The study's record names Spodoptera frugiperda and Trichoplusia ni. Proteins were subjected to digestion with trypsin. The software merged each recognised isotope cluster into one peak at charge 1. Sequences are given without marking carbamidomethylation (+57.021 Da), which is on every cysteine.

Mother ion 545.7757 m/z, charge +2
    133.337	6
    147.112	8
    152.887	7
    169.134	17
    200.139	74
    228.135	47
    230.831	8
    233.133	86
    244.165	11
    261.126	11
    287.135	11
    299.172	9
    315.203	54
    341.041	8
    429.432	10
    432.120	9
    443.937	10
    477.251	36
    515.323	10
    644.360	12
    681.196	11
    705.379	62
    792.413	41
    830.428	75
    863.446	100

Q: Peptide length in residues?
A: Number of residues: 10.

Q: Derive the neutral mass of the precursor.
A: The expression (m/z − 1.00728) × 2 evaluates to 1089.537 Da.

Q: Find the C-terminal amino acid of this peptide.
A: Residue: lysine (K).

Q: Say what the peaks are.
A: 147.112 y1 | 315.203 y3 | 515.323 y5 | 644.360 y6 | 830.428 y8 | 261.126 b2 | 200.139 y2-H2O | 233.133 a2

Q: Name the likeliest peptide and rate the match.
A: M(ox)IGEEVTPAK (firm)

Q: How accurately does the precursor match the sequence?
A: -0.7 ppm, based on a calculated m/z of 545.7761.